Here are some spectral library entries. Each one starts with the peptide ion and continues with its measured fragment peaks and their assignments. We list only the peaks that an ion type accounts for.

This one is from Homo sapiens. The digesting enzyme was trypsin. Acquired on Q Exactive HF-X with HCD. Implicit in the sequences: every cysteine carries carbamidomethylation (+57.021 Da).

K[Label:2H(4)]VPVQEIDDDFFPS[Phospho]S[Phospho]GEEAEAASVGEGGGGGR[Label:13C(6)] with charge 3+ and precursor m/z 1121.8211
x=201.089 y=62 (int(EA))
x=230.114 y=152 (int(AAS))
x=325.188 y=90 (int(PVQ))
x=352.206 y=77 (y4)
x=454.231 y=138 (int(PVQE))
x=466.247 y=376 (y6)
x=567.319 y=215 (int(PVQEI))
x=595.291 y=116 (y7)
x=652.312 y=1000 (y8)
x=682.340 y=86 (int(PVQEID))
x=751.390 y=317 (y9)
x=782.851 y=77 (y18-H3PO4(2+))
x=798.510 y=80 (b7)
x=820.410 y=77 (y10-H2O)
x=838.413 y=942 (y10)
x=909.451 y=648 (y11)
x=914.883 y=268 (y20-H3PO4(2+))
x=963.861 y=129 (y20(2+))
x=980.489 y=779 (y12)
x=1028.563 y=65 (b9)
x=1109.527 y=506 (y13)
x=1143.586 y=159 (b10)
x=1180.567 y=379 (y14)
x=1290.652 y=306 (b11)
x=1309.613 y=260 (y15)
x=1437.725 y=974 (b12)
x=1495.679 y=88 (y17)
Certainty: 0.99

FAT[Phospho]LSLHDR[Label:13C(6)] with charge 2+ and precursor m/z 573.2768
x=201.124 y=33 (int(LS))
x=219.113 y=172 (b2)
x=253.093 y=18 (int(HD))
x=273.658 y=18 (y4(2+))
x=296.166 y=113 (y2)
x=302.150 y=346 (b3-H3PO4)
x=317.174 y=58 (y5(2+))
x=364.714 y=20 (y6-H2O(2+))
x=373.717 y=38 (y6(2+))
x=400.127 y=121 (b3)
x=415.235 y=858 (b4-H3PO4)
x=433.225 y=209 (y3)
x=450.754 y=371 (y8-H3PO4(2+))
x=502.267 y=55 (b5-H3PO4)
x=524.289 y=239 (precursor-H3PO4(2+))
x=546.310 y=241 (y4)
x=615.335 y=53 (y5-H2O)
x=633.342 y=1000 (y5)
x=728.410 y=30 (y6-H2O)
x=746.426 y=382 (y6)
x=829.463 y=548 (y7-H3PO4)
x=900.501 y=164 (y8-H3PO4)
Certainty: 0.99

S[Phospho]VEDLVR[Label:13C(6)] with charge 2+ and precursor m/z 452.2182
x=201.124 y=37 (int(VE-CO))
x=227.066 y=13 (int(ED-H2O))
x=229.119 y=15 (int(VE))
x=239.079 y=48 (a2)
x=245.076 y=18 (int(ED))
x=263.184 y=59 (y2-NH3)
x=267.075 y=16 (b2)
x=280.208 y=147 (y2)
x=298.140 y=149 (b3-H3PO4)
x=340.150 y=19 (int(EDL-H2O))
x=358.163 y=23 (int(EDL))
x=393.292 y=310 (y3)
x=403.229 y=136 (precursor-H3PO4(2+))
x=413.167 y=75 (b4-H3PO4)
x=457.230 y=12 (int(VEDL))
x=491.295 y=14 (y4-NH3)
x=508.319 y=492 (y4)
x=526.253 y=14 (b5-H3PO4)
x=619.352 y=302 (y5-H2O)
x=637.362 y=1000 (y5)
x=736.429 y=124 (y6)
Certainty: 0.99